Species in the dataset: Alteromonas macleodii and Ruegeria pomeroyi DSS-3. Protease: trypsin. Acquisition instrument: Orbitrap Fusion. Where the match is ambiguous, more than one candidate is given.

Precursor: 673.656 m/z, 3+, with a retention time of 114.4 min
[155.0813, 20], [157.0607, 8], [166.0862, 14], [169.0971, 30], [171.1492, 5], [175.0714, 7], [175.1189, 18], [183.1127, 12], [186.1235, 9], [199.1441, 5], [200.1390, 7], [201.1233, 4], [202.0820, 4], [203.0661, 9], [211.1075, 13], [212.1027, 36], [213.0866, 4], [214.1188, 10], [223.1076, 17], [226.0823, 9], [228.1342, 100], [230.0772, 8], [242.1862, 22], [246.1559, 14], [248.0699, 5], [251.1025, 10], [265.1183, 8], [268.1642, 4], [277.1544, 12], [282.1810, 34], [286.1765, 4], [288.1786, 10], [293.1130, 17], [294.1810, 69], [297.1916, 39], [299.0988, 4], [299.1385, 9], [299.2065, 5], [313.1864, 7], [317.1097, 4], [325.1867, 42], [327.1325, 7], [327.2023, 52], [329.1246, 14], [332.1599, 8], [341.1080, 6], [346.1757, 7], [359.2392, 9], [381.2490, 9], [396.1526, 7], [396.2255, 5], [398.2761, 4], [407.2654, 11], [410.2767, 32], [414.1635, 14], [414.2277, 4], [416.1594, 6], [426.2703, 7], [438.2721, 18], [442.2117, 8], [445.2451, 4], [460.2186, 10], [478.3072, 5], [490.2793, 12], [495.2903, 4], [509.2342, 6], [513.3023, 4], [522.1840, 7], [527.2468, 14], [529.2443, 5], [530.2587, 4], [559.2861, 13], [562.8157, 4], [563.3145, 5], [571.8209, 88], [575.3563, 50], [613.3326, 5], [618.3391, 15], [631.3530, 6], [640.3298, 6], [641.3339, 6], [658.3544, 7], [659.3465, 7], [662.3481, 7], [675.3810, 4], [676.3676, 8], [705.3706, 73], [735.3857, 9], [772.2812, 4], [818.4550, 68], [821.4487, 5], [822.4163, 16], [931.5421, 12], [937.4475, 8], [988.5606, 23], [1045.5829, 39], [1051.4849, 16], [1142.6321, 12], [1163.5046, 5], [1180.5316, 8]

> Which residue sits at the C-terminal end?
F (phenylalanine).

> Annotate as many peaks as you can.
{"b2": 228.13, "y2": 294.18, "b3": 327.20, "y5": 575.36, "int(PAL)": 282.18, "int(PALK)": 410.28, "y7": 822.42, "y9": 1051.48, "y1": 166.09, "b2-NH3": 211.11, "y2-NH3": 277.15, "y3": 407.27, "y8-H2O^2": 460.22, "y5^2": 288.18, "y6": 735.39, "y8": 937.45, "y10": 1180.53, "b6": 676.37, "int(C[Carbamidomethyl]PAL)": 442.21, "int(NVV)": 313.19, "b4": 426.27, "int(YEND)": 522.18, "b6-NH3": 659.35, "a2": 200.14, "b6-H2O": 658.35, "int(SC[Carbamidomethyl]PA)": 416.16, "y4": 478.31, "a3": 299.21, "y10-NH3": 1163.50, "a4": 398.28, "int(NDS-H2O)": 299.10, "int(VVS-H2O)": 268.16, "b5": 513.30, "int(NDS)": 317.11, "b5-H2O": 495.29, "int(VVS)": 286.18}

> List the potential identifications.
- LNVVSYYENDSC[Carbamidomethyl]PALKF: almost certain, 99%
Probably co-isolated: SDPGGLLSQMLAR (2+), giving y1 175.12, b2 203.07, y2 246.16, y3 359.24, b5 414.16, y4 490.28, b6 527.25, y5 618.34, b7 640.33, y6 705.37, y7 818.46, y8 931.54, y9 988.56, y10 1045.58, y11 1142.63